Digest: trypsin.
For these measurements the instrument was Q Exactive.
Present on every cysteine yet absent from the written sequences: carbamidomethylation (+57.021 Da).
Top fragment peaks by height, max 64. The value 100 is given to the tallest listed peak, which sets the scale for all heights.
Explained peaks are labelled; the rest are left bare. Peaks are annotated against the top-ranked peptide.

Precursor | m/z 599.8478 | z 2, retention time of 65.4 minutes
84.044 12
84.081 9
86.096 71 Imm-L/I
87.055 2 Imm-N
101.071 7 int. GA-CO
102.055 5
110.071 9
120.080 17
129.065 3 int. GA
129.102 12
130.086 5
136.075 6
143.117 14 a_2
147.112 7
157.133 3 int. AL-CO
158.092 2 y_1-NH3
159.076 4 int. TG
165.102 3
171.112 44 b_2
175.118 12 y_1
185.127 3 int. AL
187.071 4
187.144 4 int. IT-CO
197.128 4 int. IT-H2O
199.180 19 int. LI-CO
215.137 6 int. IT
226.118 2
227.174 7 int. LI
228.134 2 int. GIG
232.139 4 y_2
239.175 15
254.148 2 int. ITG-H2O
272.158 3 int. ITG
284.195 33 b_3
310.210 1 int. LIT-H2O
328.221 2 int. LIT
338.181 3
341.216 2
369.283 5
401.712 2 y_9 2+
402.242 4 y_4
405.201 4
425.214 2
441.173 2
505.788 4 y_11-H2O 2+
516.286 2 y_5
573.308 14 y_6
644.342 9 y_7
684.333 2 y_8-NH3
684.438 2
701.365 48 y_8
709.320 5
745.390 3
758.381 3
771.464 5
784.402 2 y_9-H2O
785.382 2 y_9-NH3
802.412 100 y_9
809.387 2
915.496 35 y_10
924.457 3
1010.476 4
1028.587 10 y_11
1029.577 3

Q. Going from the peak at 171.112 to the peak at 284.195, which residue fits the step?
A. Delta = 113.083; match: leucine or isoleucine (L/I) (residue mass 113.084).

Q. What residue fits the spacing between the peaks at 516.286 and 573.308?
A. Between the peaks lies a gap of 57.022, matching glycine (G), for which the residue mass is 57.021.

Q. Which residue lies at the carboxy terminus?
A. Residue: arginine (R).

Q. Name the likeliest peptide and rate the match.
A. VALITGAGNGIGR, 0.99